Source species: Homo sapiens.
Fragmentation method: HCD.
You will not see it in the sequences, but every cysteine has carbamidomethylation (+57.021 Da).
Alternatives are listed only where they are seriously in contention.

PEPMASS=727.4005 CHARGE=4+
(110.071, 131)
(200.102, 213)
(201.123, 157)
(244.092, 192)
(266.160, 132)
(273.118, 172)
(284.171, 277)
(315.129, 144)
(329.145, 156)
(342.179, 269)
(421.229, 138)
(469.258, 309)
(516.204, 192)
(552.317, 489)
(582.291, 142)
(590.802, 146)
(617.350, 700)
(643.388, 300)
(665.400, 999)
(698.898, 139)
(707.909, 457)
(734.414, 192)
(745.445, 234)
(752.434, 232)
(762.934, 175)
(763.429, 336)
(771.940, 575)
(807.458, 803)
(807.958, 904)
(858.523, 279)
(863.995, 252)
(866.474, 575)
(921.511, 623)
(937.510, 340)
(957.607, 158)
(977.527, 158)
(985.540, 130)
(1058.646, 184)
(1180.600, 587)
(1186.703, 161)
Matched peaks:
- y2+, 284.17
- y3+, 421.23
- y5+, 617.35
- y6+, 745.45
- y7+, 858.52
- y9+, 1058.65
- y10+, 1186.70
- y11++, 643.39
- y12++, 707.91
- y13++, 771.94
- y14++, 807.46
- y15++, 864.00
- y16++, 921.51
- y17++, 985.54
- b3+, 342.18
- b5+, 552.32
- b6+, 665.40
- b7+, 752.43
- b8+, 866.47
- b9+, 937.51
- b11+, 1180.60
- y2-H2O+, 266.16
- y12-H2O++, 698.90
- y13-H2O++, 762.93
- y13-NH3++, 763.43
- internal AQ, 200.10
- internal IS, 201.12
- internal QD, 244.09
- internal SNA, 273.12
- internal AQD, 315.13
- internal AQE, 329.15
- imm(H), 110.07
- y14++ 13C, 807.96
Interpretation: PPFPLISNAQDLAQEVQTVLKPVHHK - high
Modifications: none | Precursor mass error: -2.9 ppm | Explained intensity: 90% | Taxon: Homo sapiens | Measured neutral mass: 2905.573 Da | Residues the ladder does not order: P1-F3, P4-L5, T18-V19, P22-V23, H25-K26